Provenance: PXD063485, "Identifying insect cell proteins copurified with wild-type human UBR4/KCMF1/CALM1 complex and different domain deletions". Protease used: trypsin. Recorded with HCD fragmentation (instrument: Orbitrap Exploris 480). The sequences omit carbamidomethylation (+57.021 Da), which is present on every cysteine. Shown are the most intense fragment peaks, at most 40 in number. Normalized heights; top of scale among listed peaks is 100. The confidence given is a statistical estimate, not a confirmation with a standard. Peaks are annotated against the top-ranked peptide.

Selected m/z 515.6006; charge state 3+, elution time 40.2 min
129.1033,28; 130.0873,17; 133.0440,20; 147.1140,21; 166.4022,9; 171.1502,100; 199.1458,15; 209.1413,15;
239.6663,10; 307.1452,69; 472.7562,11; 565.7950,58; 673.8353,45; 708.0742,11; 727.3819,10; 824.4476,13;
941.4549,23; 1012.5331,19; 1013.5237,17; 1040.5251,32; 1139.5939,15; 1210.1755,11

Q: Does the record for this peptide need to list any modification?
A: The answer is no.

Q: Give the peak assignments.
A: 129.1033 -> y1-H2O | 130.0873 -> y1-NH3 | 133.0440 -> immonium C(cam) | 147.1140 -> y1 | 171.1502 -> a2 | 199.1458 -> b2 | 307.1452 -> y2 | 472.7562 -> y8²⁺ | 565.7950 -> y9²⁺ | 673.8353 -> y11²⁺ | 1139.5939 -> b10

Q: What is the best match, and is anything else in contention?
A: VVTDWRPDGLVCK (confidence 0.99)

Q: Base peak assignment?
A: The signal at m/z 171.1502 corresponds to a2, namely the first 2 residues (VV), charge 1+, minus CO.

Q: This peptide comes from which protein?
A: G patch domain-containing protein 1 homolog (LOC113494288, A0A7E5VJJ0), residues 561 to 573.

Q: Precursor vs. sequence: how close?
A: The computed m/z is 515.6012; the error is therefore -1.1 ppm.

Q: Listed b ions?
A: b2 and b10.